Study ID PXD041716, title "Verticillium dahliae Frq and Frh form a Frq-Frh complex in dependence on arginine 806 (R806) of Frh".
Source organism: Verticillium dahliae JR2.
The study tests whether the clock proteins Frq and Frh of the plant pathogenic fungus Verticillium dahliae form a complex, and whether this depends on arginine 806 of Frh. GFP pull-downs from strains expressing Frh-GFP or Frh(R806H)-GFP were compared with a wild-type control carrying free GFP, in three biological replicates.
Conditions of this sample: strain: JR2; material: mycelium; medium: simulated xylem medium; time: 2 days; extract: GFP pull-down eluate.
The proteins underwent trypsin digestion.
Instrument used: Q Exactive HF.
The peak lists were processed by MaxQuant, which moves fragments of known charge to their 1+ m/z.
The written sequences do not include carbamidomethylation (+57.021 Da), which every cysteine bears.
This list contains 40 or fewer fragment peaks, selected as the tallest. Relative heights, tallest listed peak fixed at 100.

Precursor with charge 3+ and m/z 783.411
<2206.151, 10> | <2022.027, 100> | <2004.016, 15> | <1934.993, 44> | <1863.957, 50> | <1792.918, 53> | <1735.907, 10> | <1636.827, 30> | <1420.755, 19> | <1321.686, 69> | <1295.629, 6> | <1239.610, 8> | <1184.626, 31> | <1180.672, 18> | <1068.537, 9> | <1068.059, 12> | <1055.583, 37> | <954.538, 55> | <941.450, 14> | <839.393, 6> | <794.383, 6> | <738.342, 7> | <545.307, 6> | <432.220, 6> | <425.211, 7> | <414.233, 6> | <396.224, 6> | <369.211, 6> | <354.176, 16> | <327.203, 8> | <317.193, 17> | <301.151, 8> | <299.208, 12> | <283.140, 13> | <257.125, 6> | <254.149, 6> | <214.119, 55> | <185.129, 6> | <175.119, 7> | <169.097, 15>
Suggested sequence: AAALSAAGVSEVHETPAQLLDAAR [confident]
PTMs: none | Monoisotopic mass: 2347.2132 Da | Cleavages seen: 17 of 23 | Protein: KOW domain-containing protein (BJF96_g310, A0A366P4A3) | Protein's organism: Verticillium dahliae | Observed mass: 2347.211 Da | Residues whose order the peaks leave open: S10-E11, P16-L19
Peaks accounted for:
<2206.151, 10> [y22] | <2022.027, 100> [y20] | <2004.016, 15> [y20-H2O] | <1934.993, 44> [y19] | <1863.957, 50> [y18] | <1792.918, 53> [y17] | <1735.907, 10> [y16] | <1636.827, 30> [y15] | <1420.755, 19> [y13] | <1321.686, 69> [y12] | <1295.629, 6> [none] | <1239.610, 8> [none] | <1184.626, 31> [y11] | <1180.672, 18> [none] | <1068.537, 9> [none] | <1068.059, 12> [y21^2] | <1055.583, 37> [y10] | <954.538, 55> [y9] | <941.450, 14> [none] | <839.393, 6> [none] | <794.383, 6> [none] | <738.342, 7> [none] | <545.307, 6> [y5] | <432.220, 6> [y4] | <425.211, 7> [none] | <414.233, 6> [b5] | <396.224, 6> [b5-H2O] | <369.211, 6> [none] | <354.176, 16> [none] | <327.203, 8> [b4] | <317.193, 17> [y3] | <301.151, 8> [none] | <299.208, 12> [a4] | <283.140, 13> [none] | <257.125, 6> [none] | <254.149, 6> [none] | <214.119, 55> [b3] | <185.129, 6> [AL internal] | <175.119, 7> [y1] | <169.097, 15> [PA internal]